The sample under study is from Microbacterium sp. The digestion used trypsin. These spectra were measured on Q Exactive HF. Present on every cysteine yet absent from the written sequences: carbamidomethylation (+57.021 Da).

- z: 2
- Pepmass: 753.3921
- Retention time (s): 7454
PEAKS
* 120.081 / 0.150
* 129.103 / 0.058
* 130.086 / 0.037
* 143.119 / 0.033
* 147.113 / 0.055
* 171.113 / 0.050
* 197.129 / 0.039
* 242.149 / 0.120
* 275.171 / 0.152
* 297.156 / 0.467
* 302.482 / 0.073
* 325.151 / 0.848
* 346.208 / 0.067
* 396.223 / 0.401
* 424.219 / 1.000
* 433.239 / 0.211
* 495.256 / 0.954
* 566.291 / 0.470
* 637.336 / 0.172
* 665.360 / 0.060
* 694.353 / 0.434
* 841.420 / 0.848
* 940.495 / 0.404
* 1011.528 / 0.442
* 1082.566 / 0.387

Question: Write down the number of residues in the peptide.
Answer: Peptide length = 16 residues.

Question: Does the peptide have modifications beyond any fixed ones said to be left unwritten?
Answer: Yes, it is modified: cyclisation to pyroglutamate on the N-terminus.

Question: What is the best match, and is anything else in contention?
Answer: (pyro)-QNVVAAVFGGFSAGAK
Match probability: 99%
Other contenders: none found

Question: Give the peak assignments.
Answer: 120.081 -> imm F, 129.103 -> y1-18, 130.086 -> y1-17, 143.119 -> internal VA-28, 147.113 -> y1, 171.113 -> internal VA, 242.149 -> internal VAA, 275.171 -> y3, 297.156 -> a3, 325.151 -> b3, 346.208 -> y4, 396.223 -> a4, 424.219 -> b4, 433.239 -> y5, 495.256 -> b5, 566.291 -> b6, 637.336 -> y7, 665.360 -> b7, 694.353 -> y8, 841.420 -> y9, 940.495 -> y10, 1011.528 -> y11, 1082.566 -> y12

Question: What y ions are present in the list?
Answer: y1, y3, y4, y5, y7, y8, y9, y10, y11 and y12.

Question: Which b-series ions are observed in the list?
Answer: b3, b4, b5, b6 and b7.